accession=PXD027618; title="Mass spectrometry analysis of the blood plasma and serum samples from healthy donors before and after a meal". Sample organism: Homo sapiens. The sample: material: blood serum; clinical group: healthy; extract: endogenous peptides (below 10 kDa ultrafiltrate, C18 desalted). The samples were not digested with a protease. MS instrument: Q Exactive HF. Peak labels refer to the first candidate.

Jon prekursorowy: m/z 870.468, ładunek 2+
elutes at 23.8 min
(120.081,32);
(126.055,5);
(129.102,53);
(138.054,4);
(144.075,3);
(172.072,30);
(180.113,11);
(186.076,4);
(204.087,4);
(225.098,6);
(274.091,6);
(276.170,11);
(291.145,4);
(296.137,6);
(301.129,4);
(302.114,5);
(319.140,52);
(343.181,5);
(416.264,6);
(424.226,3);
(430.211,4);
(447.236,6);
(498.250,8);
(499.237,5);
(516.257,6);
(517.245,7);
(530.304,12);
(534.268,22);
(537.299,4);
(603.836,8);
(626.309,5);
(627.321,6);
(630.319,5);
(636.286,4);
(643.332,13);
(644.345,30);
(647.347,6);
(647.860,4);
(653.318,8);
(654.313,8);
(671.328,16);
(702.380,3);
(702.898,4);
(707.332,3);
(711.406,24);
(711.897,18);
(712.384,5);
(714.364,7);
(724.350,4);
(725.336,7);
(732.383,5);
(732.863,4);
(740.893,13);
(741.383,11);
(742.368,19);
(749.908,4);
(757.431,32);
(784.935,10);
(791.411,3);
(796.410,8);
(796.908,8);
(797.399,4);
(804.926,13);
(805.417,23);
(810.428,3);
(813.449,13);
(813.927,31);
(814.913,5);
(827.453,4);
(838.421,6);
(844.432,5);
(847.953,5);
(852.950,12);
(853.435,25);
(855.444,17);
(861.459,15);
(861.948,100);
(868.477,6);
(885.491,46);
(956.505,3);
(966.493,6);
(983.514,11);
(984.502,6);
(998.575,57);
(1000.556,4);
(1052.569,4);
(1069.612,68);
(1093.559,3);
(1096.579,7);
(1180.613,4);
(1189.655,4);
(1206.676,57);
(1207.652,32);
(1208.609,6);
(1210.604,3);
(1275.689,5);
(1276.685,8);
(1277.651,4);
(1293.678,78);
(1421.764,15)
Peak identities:
416.26,y3 +RQI
530.30,y4 +N
644.35,y5 +N
757.43,y6 +L
885.49,y7 +Q
998.58,y8 +L
1069.61,y9 +A
1206.68,y10 +H
603.84,y10(2+)
647.35,y11(2+) +S
711.41,y12(2+) +K
784.94,y13(2+) +F
813.45,y14(2+) +G
172.07,b2 +NG
319.14,b3 +F
447.24,b4 +K
534.27,b5 +S
671.33,b6 +H
742.37,b7 +A
855.44,b8 +L
983.51,b9 +Q
1096.58,b10 +L
740.89,b13(2+) +NNR
804.93,b14(2+) +Q
627.32,y5-NH3
1189.66,y10-NH3
1275.69,y11-H2O
1276.69,y11-NH3
702.90,y12-NH3(2+)
301.13,b3-H2O
302.11,b3-NH3
430.21,b4-NH3
516.26,b5-H2O
517.25,b5-NH3
653.32,b6-H2O
724.35,b7-H2O
725.34,b7-NH3
838.42,b8-NH3
966.49,b9-NH3
732.38,b13-NH3(2+)
796.41,b14-NH3(2+)
144.08,a2
291.15,a3
643.33,a6
714.36,a7
827.45,a8
861.46,p-H2O(2+)
861.95,p-NH3(2+)
225.10,SH internal
276.17,FK internal
296.14,SHA internal
120.08,imm(F)
796.91,b14-NH3(2+) iso1
Putative IDs:
#1 NGFKSHALQLNNRQI | 0.99
Modified residues: none
Monoisotopic mass: 1738.9227 Da
Bonds covered: 14 of 14
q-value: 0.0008
Measured neutral mass: 1738.921 Da
Order taken from the database: none